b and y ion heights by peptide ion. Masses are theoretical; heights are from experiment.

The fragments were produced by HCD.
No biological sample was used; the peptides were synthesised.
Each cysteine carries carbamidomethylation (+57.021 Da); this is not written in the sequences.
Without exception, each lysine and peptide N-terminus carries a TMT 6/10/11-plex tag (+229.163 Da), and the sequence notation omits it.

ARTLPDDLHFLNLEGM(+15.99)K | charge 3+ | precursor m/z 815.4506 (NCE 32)
BEGIN PEAKS
[301.207, 3] (b1)
[336.224, 1] (b4++)
[376.276, 27] (y1)
[384.750, 1] (b5++)
[442.264, 14] (b6++)
[457.308, 4] (b2)
[499.777, 83] (b7++)
[556.319, 26] (b8++)
[558.356, 3] (b3)
[580.333, 11] (y3)
[624.849, 61] (b9++)
[671.440, 5] (b4)
[698.383, 19] (b10++)
[709.375, 8] (y4)
[754.925, 7] (b11++)
[811.946, 10] (b12++)
[822.459, 4] (y5)
[868.488, 4] (b13++)
[883.520, 21] (b6)
[936.502, 6] (y6)
[998.547, 100] (b7)
[1049.586, 5] (y7)
[1111.631, 42] (b8)
[1196.655, 3] (y8)
[1248.690, 4] (b9)
END PEAKS

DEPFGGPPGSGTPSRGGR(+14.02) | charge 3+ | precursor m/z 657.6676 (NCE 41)
BEGIN PEAKS
[189.135, 17] (y1)
[230.143, 2] (y4++)
[246.156, 2] (y2)
[303.178, 10] (y3)
[322.185, 12] (y6++)
[345.197, 69] (b1)
[372.709, 1] (y7++)
[401.220, 4] (y8++)
[444.736, 4] (y9++)
[459.279, 1] (y4)
[473.247, 9] (y10++)
[474.240, 100] (b2)
[521.773, 14] (y11++)
[570.299, 32] (y12++)
[571.292, 38] (b3)
[598.810, 13] (y13++)
[627.321, 20] (y14++)
[700.855, 8] (y15++)
[718.361, 13] (b4)
[749.381, 40] (y16++)
[775.382, 30] (b5)
[801.433, 2] (y8)
[813.903, 16] (y17++)
[832.404, 92] (b6)
[863.423, 2] (b16++)
[888.465, 1] (y9)
[891.934, 1] (b17++)
[929.457, 6] (b7)
[945.486, 2] (y10)
[1026.509, 10] (b8)
[1042.539, 6] (y11)
[1083.531, 4] (b9)
[1139.592, 2] (y12)
[1328.632, 2] (b12)
END PEAKS

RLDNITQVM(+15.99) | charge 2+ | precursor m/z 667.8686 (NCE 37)
BEGIN PEAKS
[166.053, 47] (y1)
[265.122, 20] (y2)
[364.716, 29] (b4++)
[386.271, 8] (b1)
[421.258, 14] (b5++)
[471.782, 28] (b6++)
[499.355, 2] (b2)
[535.811, 100] (b7++)
[585.346, 15] (b8++)
[614.382, 36] (b3)
[728.425, 26] (b4)
[841.509, 14] (b5)
[942.557, 31] (b6)
[1070.616, 44] (b7)
[1169.684, 4] (b8)
END PEAKS

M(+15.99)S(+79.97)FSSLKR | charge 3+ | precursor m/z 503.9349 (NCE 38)
BEGIN PEAKS
[175.119, 74] (y1)
[266.692, 7] (y2++)
[323.234, 18] (y3++)
[366.750, 37] (y4++)
[377.206, 5] (b1)
[410.266, 26] (y5++)
[483.800, 100] (y6++)
[544.204, 2] (b2)
[567.299, 5] (y7++)
END PEAKS

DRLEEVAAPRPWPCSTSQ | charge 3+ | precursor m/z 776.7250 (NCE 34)
BEGIN PEAKS
[147.076, 100] (y1)
[234.108, 76] (y2)
[251.153, 10] (b2++)
[345.197, 19] (b1)
[372.216, 21] (b4++)
[436.737, 44] (b5++)
[486.272, 26] (b6++)
[521.790, 39] (b7++)
[557.309, 43] (b8++)
[679.272, 24] (y6)
[683.886, 21] (b10++)
[743.425, 9] (b4)
[825.452, 42] (b12++)
[872.468, 6] (b5)
[873.978, 5] (b13++)
[953.993, 12] (b14++)
[997.509, 18] (b15++)
[1042.573, 10] (b7)
[1048.033, 23] (b16++)
[1091.549, 15] (b17++)
[1113.610, 11] (b8)
[1215.557, 16] (y10)
[1357.632, 8] (y12)
END PEAKS

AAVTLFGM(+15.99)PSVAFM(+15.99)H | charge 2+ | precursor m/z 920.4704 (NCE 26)
BEGIN PEAKS
[156.077, 90] (y1)
[301.207, 20] (b1)
[303.112, 60] (y2)
[372.244, 10] (b2)
[450.181, 50] (y3)
[471.313, 40] (b3)
[521.218, 60] (y4)
[572.361, 20] (b4)
[620.286, 10] (y5)
[685.445, 50] (b5)
[804.371, 60] (y7)
[832.513, 50] (b6)
[1008.428, 10] (y9)
[1036.570, 100] (b8)
[1155.496, 10] (y10)
[1220.655, 10] (b10)
[1319.723, 30] (b11)
[1369.628, 10] (y12)
[1390.760, 30] (b12)
[1537.829, 20] (b13)
[1684.864, 10] (b14)
END PEAKS

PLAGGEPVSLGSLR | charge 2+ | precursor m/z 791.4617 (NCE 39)
BEGIN PEAKS
[175.119, 73] (y1)
[288.203, 8] (y2)
[327.223, 8] (b1)
[432.257, 13] (y4)
[440.307, 68] (b2)
[511.344, 40] (b3)
[545.341, 10] (y5)
[568.366, 15] (b4)
[625.387, 24] (b5)
[632.373, 8] (y6)
[754.430, 100] (b6)
[828.494, 79] (y8)
[851.482, 11] (b7)
[950.551, 18] (b8)
[1014.558, 16] (y10)
[1037.583, 17] (b9)
[1071.579, 41] (y11)
[1142.616, 48] (y12)
[1255.700, 18] (y13)
END PEAKS